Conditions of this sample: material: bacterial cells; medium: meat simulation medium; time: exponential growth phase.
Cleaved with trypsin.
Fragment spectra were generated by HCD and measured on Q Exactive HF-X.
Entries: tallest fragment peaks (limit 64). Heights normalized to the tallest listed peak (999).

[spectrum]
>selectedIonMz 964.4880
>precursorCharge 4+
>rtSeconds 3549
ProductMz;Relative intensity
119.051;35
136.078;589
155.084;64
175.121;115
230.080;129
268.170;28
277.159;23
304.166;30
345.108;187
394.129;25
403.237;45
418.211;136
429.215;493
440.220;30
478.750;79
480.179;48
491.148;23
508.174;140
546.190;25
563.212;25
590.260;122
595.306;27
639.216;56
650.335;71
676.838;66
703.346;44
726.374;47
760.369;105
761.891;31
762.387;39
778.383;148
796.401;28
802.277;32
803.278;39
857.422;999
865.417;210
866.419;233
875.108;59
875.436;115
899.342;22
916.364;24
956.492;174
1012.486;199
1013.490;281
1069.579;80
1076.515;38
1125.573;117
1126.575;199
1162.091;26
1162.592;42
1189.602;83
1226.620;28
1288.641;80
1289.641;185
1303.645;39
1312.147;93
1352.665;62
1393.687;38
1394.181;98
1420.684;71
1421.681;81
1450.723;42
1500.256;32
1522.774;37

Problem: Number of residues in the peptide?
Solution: 36 amino acid residues.

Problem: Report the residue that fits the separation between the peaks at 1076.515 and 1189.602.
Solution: Subtraction gives 113.087, which matches the residue mass of leucine or isoleucine (L/I) (113.084).

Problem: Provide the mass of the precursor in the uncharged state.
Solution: (m/z − 1.00728) × 4 = 3853.923 Da.

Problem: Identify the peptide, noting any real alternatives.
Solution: ALQEAHPDVDIYVASLDEKLDENGYIVPGLGDAGDR (secure)

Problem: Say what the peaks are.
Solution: y9+ 857.422 | imm. Y 136.078 | y9++ 429.215 | y10+ 956.492 | y4+ 418.211 | y6+ 590.260 | y1+ 175.121 | b24+++ 13C 875.436 | y8+ 760.369 | b25++ 13C 1394.181 | b24++ 1312.147 | b11+ 1189.602 | y11+ 1069.579 | y10++ 478.750 | b6+ 650.335 | b12++ 676.838 | internal PG 155.084 | b12+ 1352.665 | b24+++ 875.108 | b13++ 726.374 | y7+ 703.346 | b21++ 13C 1162.592 | b24-NH3++ 1303.645 | b14++ 13C 762.387 | b10+ 1076.515 | b25++ 1393.687 | b14+ 1522.774 | b14++ 761.891 | internal PGLGD 440.220 | b22++ 1226.620 | internal PGL 268.170 | b15-H2O++ 796.401 | b11++ 595.306 | b21++ 1162.091 | internal IY 277.159

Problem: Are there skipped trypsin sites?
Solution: 1 found, after K19.

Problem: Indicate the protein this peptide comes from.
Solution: Uracil phosphoribosyltransferase (upp, A0A2R7ZYI6, Carnobacterium divergens), residues 169 to 204.

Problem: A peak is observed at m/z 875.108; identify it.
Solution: The peak at m/z 875.108 is assigned to b24+++, which represents the first 24 residues (ALQEAHPDVDIYVASLDEKLDENG), charge 3+.